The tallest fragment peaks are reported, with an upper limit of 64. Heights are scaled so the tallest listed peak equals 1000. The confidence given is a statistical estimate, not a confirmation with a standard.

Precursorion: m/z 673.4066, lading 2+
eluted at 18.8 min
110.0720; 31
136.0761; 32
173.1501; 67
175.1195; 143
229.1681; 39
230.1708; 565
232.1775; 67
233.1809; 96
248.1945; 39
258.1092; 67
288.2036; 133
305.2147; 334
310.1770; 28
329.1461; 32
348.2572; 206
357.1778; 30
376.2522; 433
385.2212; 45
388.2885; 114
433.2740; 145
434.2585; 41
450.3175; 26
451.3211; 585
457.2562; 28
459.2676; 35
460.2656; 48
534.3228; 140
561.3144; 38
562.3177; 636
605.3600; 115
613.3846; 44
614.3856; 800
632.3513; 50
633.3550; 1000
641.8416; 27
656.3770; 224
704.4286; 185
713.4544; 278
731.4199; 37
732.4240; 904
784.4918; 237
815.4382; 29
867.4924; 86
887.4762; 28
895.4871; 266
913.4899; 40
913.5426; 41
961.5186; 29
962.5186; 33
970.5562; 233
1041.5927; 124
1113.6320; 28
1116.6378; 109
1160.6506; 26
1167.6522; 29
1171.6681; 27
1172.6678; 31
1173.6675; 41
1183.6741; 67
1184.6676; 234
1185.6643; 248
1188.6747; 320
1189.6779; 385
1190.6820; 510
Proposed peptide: [TMTpro]-AGEAVYK[TMTpro], secure, 99%
Modified residues: a TMTpro tag on the N-terminus and a TMTpro tag on K7 | Precursor mass error: +6.5 ppm | Cleavages seen: 6 of 6 | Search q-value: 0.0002 | From protein: FAD synthase (Flad1, Q8R123) | Protein's organism: Mus musculus | Residues whose order the peaks leave open: none
Peak identities: 633.3550 b_4 | 732.4240 b_5 | 614.3856 y_2 | 562.3177 b_3 | 451.3211 y_1 | 376.2522 b_1 | 305.2147 tag ion | 713.4544 y_3 | 895.4871 b_6 | 784.4918 y_4 | 970.5562 y_6 | 348.2572 a_1 | 704.4286 a_5 | 433.2740 b_2 | 534.3228 a_3 | 605.3600 a_4 | 867.4924 a_6 | 258.1092 int GEA | 913.5426 y_5 | 136.0761 immonium Y | 357.1778 int GEAV

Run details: The biological source of the sample is Mus musculus. enzyme=trypsin. Note that the data were acquired on Q Exactive HF with HCD fragmentation.